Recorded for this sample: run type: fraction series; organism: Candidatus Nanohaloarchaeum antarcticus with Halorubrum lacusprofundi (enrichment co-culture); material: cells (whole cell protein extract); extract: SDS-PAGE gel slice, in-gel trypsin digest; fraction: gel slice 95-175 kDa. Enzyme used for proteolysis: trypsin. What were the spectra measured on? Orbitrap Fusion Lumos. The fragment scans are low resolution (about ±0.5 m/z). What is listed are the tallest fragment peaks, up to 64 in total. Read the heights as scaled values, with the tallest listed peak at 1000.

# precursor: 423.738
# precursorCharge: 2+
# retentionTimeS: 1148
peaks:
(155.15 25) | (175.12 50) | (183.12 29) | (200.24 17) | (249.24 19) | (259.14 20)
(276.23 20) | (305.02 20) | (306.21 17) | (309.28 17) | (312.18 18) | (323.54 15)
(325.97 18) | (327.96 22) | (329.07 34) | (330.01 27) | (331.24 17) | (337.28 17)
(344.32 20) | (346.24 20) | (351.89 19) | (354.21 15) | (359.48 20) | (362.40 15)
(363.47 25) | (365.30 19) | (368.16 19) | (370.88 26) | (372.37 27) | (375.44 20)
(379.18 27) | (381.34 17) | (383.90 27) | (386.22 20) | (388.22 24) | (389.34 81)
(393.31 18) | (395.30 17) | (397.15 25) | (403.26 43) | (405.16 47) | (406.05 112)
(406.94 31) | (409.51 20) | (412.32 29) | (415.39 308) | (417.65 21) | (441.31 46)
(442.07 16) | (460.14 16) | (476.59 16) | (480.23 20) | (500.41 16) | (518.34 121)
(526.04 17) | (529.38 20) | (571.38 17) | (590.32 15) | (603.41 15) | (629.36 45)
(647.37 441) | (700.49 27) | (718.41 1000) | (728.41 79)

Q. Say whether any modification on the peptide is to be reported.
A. No, none to report.

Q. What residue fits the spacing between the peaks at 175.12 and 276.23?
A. The residue matching the gap of 101.11 is threonine (T), residue mass 101.05.

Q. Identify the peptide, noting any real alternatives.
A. KAEELTR
Estimated probability: 99%

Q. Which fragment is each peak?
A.
175.12: y1+
183.12: b2-NH3+
276.23: y2+
329.07: b3+
389.34: y3+
441.31: b4-NH3+
518.34: y4+
629.36: y5-H2O+
647.37: y5+
718.41: y6+

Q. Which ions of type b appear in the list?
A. b3.

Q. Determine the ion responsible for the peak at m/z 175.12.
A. Ion: y1+. m/z: 175.12. Corresponds to the last residue (R), charge 1+.